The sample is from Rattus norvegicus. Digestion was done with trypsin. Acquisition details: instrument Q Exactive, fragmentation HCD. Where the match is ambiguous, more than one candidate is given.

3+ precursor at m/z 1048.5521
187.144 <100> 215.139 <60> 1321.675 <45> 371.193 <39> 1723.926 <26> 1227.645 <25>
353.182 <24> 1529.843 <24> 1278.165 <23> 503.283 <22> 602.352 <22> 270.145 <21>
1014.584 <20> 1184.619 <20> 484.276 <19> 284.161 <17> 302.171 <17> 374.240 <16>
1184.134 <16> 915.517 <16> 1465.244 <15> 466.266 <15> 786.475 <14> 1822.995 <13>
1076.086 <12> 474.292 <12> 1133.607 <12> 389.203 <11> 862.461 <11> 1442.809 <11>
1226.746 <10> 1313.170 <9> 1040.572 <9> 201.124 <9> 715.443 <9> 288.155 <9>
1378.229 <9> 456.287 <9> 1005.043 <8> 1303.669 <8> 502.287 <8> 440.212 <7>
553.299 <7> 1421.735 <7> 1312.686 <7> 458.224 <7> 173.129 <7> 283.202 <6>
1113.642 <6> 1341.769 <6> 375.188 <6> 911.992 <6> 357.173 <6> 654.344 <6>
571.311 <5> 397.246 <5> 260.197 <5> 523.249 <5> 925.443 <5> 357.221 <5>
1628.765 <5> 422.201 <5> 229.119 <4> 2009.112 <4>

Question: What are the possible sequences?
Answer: {"TLSSLSTSTDAASVVH(+57.02)STDLVVEAIVENLK": "90%"}

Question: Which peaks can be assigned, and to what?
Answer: 173.13 -> internal LS-CO | 187.14 -> a2 | 201.12 -> internal LS | 215.14 -> b2 | 229.12 -> internal DL | 260.20 -> y2 | 270.15 -> internal LSS-H2O | 284.16 -> b3-H2O | 288.16 -> internal LSS | 302.17 -> b3 | 371.19 -> b4-H2O | 374.24 -> y3 | 375.19 -> internal SSLS | 389.20 -> b4 | 474.29 -> a5 | 484.28 -> b5-H2O | 502.29 -> b5 | 503.28 -> y4 | 571.31 -> b6-H2O | 602.35 -> y5 | 715.44 -> y6 | 786.48 -> y7 | 862.46 -> y15²⁺ | 911.99 -> y16²⁺ | 915.52 -> y8 | 1005.04 -> y18²⁺ | 1014.58 -> y9 | 1040.57 -> y19²⁺ | 1076.09 -> y20²⁺ | 1113.64 -> y10 | 1133.61 -> y21²⁺ | 1184.13 -> y22²⁺ | 1226.75 -> y11 | 1227.65 -> y23²⁺ | 1278.17 -> y24²⁺ | 1312.69 -> y25-H2O²⁺ | 1313.17 -> y25-NH3²⁺ | 1321.68 -> y25²⁺ | 1341.77 -> y12 | 1378.23 -> y26²⁺ | 1421.74 -> y27²⁺ | 1442.81 -> y13 | 1465.24 -> y28²⁺ | 1529.84 -> y14 | 1723.93 -> y15 | 1823.00 -> y16 | 2009.11 -> y18

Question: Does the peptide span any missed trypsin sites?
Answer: It has none.